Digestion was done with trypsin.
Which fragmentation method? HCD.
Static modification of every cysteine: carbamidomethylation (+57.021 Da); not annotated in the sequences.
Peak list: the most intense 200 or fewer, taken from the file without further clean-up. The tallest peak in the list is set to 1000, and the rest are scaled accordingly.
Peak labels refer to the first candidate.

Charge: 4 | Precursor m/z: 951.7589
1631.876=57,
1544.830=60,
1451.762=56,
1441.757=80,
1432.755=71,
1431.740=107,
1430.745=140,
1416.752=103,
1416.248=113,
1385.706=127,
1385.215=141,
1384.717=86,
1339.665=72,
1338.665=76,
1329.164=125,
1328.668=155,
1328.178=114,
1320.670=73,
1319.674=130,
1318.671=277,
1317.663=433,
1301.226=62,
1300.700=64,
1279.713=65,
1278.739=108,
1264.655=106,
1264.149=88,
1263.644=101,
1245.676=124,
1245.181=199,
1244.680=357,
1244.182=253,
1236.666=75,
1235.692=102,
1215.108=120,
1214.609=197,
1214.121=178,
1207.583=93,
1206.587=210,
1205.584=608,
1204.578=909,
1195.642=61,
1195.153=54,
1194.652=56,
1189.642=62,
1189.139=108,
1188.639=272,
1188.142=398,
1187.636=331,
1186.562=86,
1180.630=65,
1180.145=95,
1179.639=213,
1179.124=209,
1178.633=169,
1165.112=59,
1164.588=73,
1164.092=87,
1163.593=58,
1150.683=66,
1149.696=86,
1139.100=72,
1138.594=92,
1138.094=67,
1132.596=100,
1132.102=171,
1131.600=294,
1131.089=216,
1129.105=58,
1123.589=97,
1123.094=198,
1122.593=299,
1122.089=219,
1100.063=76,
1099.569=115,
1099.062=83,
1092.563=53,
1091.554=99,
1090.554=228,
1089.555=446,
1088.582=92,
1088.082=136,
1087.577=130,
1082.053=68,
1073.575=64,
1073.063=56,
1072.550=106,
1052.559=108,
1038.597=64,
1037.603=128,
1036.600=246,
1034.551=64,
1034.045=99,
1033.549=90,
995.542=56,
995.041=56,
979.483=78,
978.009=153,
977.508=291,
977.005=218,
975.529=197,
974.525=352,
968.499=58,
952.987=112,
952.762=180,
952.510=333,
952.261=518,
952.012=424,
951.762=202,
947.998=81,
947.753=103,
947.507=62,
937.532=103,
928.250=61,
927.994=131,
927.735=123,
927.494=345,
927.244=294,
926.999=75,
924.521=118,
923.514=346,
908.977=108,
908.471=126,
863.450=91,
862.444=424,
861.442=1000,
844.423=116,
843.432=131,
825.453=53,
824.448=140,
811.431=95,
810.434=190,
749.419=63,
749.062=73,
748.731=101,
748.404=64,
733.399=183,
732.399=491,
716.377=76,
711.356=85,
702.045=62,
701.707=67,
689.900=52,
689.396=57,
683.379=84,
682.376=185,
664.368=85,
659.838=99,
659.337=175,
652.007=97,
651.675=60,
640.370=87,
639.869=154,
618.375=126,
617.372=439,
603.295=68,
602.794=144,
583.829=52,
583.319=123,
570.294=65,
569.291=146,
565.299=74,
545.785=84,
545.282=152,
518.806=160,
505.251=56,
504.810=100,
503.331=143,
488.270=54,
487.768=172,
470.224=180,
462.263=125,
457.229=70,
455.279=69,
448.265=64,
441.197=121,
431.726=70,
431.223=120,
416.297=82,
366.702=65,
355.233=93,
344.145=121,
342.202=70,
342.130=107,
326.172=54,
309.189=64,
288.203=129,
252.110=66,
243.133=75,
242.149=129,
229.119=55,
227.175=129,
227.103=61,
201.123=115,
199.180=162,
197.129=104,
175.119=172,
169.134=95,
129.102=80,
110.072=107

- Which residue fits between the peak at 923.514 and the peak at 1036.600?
  A difference of 113.086 is observed; it matches leucine or isoleucine (L/I), residue mass 113.084.

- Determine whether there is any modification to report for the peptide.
  No, none.

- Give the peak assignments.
  175.119,y1 +R
288.203,y2 +L
416.297,y3 +K
503.331,y4 +S
617.372,y5 +N
309.189,y5²⁺
732.399,y6 +D
366.702,y6²⁺
861.442,y7 +E
431.223,y7²⁺
974.525,y8 +I
487.768,y8²⁺
1089.555,y9 +D
545.282,y9²⁺
1204.578,y10 +D
602.794,y10²⁺
1317.663,y11 +I
659.337,y11²⁺
1430.745,y12 +L
908.471,y16²⁺
977.005,y17²⁺ +H
651.675,y17³⁺
1033.549,y18²⁺ +L
1099.062,y19²⁺ +M
1163.593,y20²⁺ +E
1214.121,y21²⁺ +T
1263.644,y22²⁺ +V
1328.178,y23²⁺ +E
1384.717,y24²⁺ +I
197.129,b2 +VP
326.172,b3 +E
441.197,b4 +D
569.291,b5 +K
682.376,b6 +L
810.434,b7 +Q
923.514,b8 +I
462.263,b8²⁺
1036.600,b9 +I
518.806,b9²⁺
1149.696,b10 +I
1278.739,b11 +E
639.869,b11²⁺
689.396,b12²⁺ +V
995.041,b17²⁺
701.707,b18³⁺ +N
1087.577,b19²⁺ +A
1131.089,b20²⁺ +S
1187.636,b21²⁺ +L
1244.182,b22²⁺ +L
843.432,y7-H2O
844.423,y7-NH3
1186.562,y10-H2O
968.499,y17-NH3²⁺
664.368,b6-H2O
1122.089,b20-H2O²⁺
1178.633,b21-H2O²⁺
169.134,a2
947.507,prec-NH3⁴⁺
951.762,prec⁴⁺
199.180,internal II-CO
201.123,internal VT
227.103,internal PE
227.175,internal II
229.119,internal EV
242.149,internal LQ
243.133,internal IE
252.110,internal HN
342.130,internal PED
342.202,internal IEV
344.145,internal IDD
355.233,internal LQI
457.229,internal LIDD
470.224,internal PEDK
110.072,imm. H
431.726,y7²⁺ isotope
488.270,y8²⁺ isotope
545.785,y9²⁺ isotope
570.294,b5 isotope
603.295,y10²⁺ isotope
618.375,y5 isotope
640.370,b11²⁺ isotope
652.007,y17³⁺ isotope
659.838,y11²⁺ isotope
683.379,b6 isotope
689.900,b12²⁺ isotope
702.045,b18³⁺ isotope
733.399,y6 isotope
811.431,b7 isotope
862.444,y7 isotope
863.450,y7 2nd isotope
908.977,y16²⁺ isotope
924.521,b8 isotope
947.753,prec-NH3⁴⁺ isotope
947.998,prec-NH3⁴⁺ 2nd isotope
952.012,prec⁴⁺ isotope
952.261,prec⁴⁺ 2nd isotope
952.510,prec⁴⁺ 3rd isotope
975.529,y8 isotope
977.508,y17²⁺ isotope
978.009,y17²⁺ 2nd isotope
995.542,b17²⁺ isotope
1034.045,y18²⁺ isotope
1034.551,y18²⁺ 2nd isotope
1037.603,b9 isotope
1088.082,b19²⁺ isotope
1088.582,b19²⁺ 2nd isotope
1090.554,y9 isotope
1091.554,y9 2nd isotope
1092.563,y9 3rd isotope
1099.569,y19²⁺ isotope
1100.063,y19²⁺ 2nd isotope
1122.593,b20-H2O²⁺ isotope
1123.094,b20-H2O²⁺ 2nd isotope
1123.589,b20-H2O²⁺ 3rd isotope
1131.600,b20²⁺ isotope
1132.102,b20²⁺ 2nd isotope
1132.596,b20²⁺ 3rd isotope
1164.092,y20²⁺ isotope
1164.588,y20²⁺ 2nd isotope
1179.124,b21-H2O²⁺ isotope
1188.142,b21²⁺ isotope
1188.639,b21²⁺ 2nd isotope
1189.139,b21²⁺ 3rd isotope
1205.584,y10 isotope
1206.587,y10 2nd isotope
1207.583,y10 3rd isotope
1244.680,b22²⁺ isotope
1245.181,b22²⁺ 2nd isotope
1245.676,b22²⁺ 3rd isotope
1264.149,y22²⁺ isotope
1264.655,y22²⁺ 2nd isotope
1318.671,y11 isotope
1319.674,y11 2nd isotope
1320.670,y11 3rd isotope
1328.668,y23²⁺ isotope
1329.164,y23²⁺ 2nd isotope
1385.215,y24²⁺ isotope
1385.706,y24²⁺ 2nd isotope
1431.740,y12 isotope
1432.755,y12 2nd isotope

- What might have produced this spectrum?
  {"VPEDKLQIIIEVTEMLHNASLLIDDIEDNSKLR": "99%"}

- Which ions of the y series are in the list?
  y1, y2, y3, y4, y5, y6, y7, y8, y9, y10, y11, y12, y16, y17, y18, y19, y20, y21, y22, y23 and y24.